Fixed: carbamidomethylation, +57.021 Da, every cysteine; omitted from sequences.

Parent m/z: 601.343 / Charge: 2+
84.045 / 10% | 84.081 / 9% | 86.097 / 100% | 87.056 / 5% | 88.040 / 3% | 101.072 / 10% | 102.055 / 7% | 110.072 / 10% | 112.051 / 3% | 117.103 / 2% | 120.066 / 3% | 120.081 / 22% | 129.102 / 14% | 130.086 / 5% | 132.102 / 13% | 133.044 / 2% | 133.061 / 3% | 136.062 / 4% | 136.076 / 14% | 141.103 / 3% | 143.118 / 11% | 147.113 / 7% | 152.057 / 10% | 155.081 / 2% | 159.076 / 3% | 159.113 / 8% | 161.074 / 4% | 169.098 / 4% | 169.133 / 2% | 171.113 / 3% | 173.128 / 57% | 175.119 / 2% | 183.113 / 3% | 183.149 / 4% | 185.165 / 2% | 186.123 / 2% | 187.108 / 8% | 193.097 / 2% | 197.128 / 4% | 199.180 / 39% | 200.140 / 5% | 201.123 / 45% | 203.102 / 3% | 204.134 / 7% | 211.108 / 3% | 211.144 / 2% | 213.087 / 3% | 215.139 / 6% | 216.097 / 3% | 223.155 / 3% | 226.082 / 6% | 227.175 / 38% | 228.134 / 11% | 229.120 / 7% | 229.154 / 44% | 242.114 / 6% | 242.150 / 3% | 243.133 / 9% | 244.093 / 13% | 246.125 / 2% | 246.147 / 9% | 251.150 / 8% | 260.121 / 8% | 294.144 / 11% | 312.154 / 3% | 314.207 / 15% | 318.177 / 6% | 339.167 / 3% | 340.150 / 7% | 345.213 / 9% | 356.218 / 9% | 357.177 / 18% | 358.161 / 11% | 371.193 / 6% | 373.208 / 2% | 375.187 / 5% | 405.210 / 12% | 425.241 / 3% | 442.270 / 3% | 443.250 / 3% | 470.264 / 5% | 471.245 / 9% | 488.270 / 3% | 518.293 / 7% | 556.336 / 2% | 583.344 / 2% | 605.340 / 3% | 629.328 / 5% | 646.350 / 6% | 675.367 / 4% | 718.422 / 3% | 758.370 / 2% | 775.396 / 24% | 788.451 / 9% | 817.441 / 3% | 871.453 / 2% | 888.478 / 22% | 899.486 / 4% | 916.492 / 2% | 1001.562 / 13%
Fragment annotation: 147.113: y1 +K | 675.367: y6 | 788.451: y7 +L | 187.108: b2 +VS | 129.102: y1-H2O | 130.086: y1-NH3 | 200.140: y2-H2O | 201.123: y2-NH3 | 899.486: y8-NH3 | 169.098: b2-H2O | 159.113: a2 | 357.177: int(QLD) | 84.045: Q-NH3 immonium | 84.081: K-NH3 immonium | 86.097: L/I immonium | 88.040: D immonium | 101.072: Q immonium
Best candidate: VSVQLDQLTAK (secure, 98%)
Modifications: none; Calculated mass: 1200.6714 Da; Explained intensity: 29%; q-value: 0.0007; Protein: Early endosome antigen 1 (Eea1, Q8BL66); Taxon: Mus musculus; Neutral mass: 1200.671 Da; Order not shown by the fragments: V1-S2, V3-Q4, D6-A10

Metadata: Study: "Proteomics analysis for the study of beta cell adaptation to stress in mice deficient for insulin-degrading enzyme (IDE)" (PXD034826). The material is from Mus musculus. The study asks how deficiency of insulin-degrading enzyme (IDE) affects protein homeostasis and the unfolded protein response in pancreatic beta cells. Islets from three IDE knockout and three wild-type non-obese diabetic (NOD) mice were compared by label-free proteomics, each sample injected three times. Experimental condition: strain: NOD; material: pancreatic islets. The peptides result from digestion with trypsin. Instrument = timsTOF. Note that fragments of known charge are reported as if singly charged.